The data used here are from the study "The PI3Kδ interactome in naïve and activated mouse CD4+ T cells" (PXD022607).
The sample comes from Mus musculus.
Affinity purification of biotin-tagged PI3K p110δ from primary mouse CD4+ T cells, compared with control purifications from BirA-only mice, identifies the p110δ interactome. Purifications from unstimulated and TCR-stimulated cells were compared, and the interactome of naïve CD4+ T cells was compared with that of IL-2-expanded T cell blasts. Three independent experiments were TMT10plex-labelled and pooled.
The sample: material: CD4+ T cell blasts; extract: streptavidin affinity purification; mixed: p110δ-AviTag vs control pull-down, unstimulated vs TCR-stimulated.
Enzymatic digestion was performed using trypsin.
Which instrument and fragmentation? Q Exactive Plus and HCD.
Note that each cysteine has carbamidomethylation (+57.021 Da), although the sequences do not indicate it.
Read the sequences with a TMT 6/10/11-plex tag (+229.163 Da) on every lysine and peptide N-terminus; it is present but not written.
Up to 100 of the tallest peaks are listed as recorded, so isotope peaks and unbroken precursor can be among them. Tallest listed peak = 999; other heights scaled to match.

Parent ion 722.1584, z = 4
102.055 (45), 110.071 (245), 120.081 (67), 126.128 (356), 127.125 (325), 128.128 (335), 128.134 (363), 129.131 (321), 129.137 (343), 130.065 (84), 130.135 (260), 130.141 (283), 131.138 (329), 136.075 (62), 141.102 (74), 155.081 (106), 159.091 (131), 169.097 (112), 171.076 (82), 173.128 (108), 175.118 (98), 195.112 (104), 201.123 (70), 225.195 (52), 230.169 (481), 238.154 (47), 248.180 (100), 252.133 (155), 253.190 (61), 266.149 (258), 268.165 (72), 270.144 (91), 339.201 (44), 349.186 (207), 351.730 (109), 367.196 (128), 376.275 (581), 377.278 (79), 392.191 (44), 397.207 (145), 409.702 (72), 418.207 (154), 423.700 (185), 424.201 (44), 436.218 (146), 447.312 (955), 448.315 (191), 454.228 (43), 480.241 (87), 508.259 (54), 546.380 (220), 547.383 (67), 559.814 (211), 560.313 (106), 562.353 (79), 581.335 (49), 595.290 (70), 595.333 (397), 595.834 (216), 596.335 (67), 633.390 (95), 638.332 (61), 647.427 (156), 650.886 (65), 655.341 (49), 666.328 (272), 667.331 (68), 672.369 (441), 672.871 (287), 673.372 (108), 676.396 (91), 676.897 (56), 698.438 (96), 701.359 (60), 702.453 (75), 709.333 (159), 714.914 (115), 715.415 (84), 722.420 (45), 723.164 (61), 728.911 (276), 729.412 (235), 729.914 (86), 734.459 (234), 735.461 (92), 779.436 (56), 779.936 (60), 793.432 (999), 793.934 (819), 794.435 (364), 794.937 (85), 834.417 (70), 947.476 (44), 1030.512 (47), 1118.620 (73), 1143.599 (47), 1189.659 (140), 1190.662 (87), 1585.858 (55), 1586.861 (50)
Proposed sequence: KDWTEAPGLEPPATSLSTVAK (very strong, 99%)
PTMs: only the fixed ones
Chemical formula: C122[13C]12H216N27[15N]3O39
Calculated mass: 2884.6155 Da
Mass error: -3.8 ppm
Bond coverage: 11 of 20
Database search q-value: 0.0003
Protein match: Rho GTPase-activating protein 45 (Arhgap45, Q3TBD2)
Location: 36-56
Taxon: Mus musculus
Neutral mass: 2884.604 Da
Stretches of unproven order: K1-D2, W3-E5, P7-G8, P11-L16
Fragment matches: 102.06 (imm. E); 126.13 (reporter); 127.13 (reporter); 128.13 (reporter); 128.13 (reporter); 129.13 (reporter); 129.14 (reporter); 130.14 (reporter); 130.14 (reporter); 131.14 (reporter); 141.10 (int AP-28); 155.08 (int PG); 159.09 (imm. W); 169.10 (int AP); 173.13 (int SL-28); 195.11 (int PP); 201.12 (int SL); 230.17 (tag ion); 252.13 (int PAT-18); 266.15 (int PPA); 268.17 (int PGL); 270.14 (int PAT); 339.20 (int APGL); 351.73 (b(2)^2+); 367.20 (int PPAT); 376.28 (y(1)); 377.28 (y(1) M+1); 397.21 (int PGLE); 447.31 (y(2)); 448.32 (y(2) M+1); 454.23 (int PPATS); 546.38 (y(3)); 547.38 (y(3) M+1); 559.81 (b(5)^2+); 560.31 (b(5)^2+ M+1); 595.33 (b(6)^2+); 595.83 (b(6)^2+ M+1); 596.34 (b(6)^2+ M+2); 647.43 (y(4)); 650.89 (y(11)^2+); 672.37 (b(8)^2+); 672.87 (b(8)^2+ M+1); 673.37 (b(8)^2+ M+2); 702.45 (b(2)); 728.91 (b(9)^2+); 729.41 (b(9)^2+ M+1); 729.91 (b(9)^2+ M+2); 734.46 (y(5)); 735.46 (y(5) M+1); 793.43 (b(10)^2+); 793.93 (b(10)^2+ M+1); 794.44 (b(10)^2+ M+2); 794.94 (b(10)^2+ M+3); 1118.62 (b(5)); 1189.66 (b(6)); 1190.66 (b(6) M+1); 1585.86 (b(10)); 1586.86 (b(10) M+1)